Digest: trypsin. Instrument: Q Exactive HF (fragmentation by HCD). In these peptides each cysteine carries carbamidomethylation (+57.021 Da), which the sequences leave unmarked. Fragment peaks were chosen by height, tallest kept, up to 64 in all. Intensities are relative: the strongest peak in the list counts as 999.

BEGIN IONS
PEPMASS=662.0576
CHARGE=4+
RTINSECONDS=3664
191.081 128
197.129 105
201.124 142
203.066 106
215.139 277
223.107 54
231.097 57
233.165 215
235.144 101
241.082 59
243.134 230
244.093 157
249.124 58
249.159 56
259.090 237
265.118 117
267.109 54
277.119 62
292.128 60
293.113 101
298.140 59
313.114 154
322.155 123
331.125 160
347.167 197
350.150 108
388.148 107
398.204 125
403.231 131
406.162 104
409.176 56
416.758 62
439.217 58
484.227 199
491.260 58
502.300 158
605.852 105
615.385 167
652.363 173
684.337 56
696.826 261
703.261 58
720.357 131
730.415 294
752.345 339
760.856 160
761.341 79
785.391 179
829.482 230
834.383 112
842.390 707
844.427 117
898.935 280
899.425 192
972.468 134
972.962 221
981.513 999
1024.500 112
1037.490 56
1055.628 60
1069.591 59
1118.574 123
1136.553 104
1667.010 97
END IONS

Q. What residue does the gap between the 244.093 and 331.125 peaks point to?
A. A difference of 87.032 is observed; it matches serine (S), residue mass 87.032.

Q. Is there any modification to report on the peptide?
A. No, none to report.

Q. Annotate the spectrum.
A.
  197.129 int. PV
  201.124 int. SL
  203.066 int. DS
  215.139 int. LE-28
  231.097 int. EE-28
  241.082 int. EE-18
  243.134 int. LE
  244.093 b3
  249.124 int. EF-28
  259.090 int. EE
  277.119 int. EF
  292.128 int. YQ
  313.114 b4-18
  331.125 b4
  347.167 y3
  388.148 int. EEF-18
  406.162 int. EEF
  484.227 y4
  491.260 y9^2
  684.337 y6
  696.826 y12^2
  752.345 y13-17^2
  760.856 y13^2
  785.391 y7
  842.390 y14^2
  898.935 y15^2
  972.468 y16^2
  972.962 y16^2+i
  981.513 y9
  1118.574 y10

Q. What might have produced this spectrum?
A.
- GADSLEEFLYQCNHPVTSIHGDR, 0.99

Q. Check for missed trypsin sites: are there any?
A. Missed sites: 0.

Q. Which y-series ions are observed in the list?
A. y3, y4, y6, y7, y9, y10, y12, y13, y14, y15 and y16.

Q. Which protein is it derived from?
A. ATP-dependent RNA helicase bel (bel, Q9VHP0), residues 571 to 593 (shared; other genes: 1).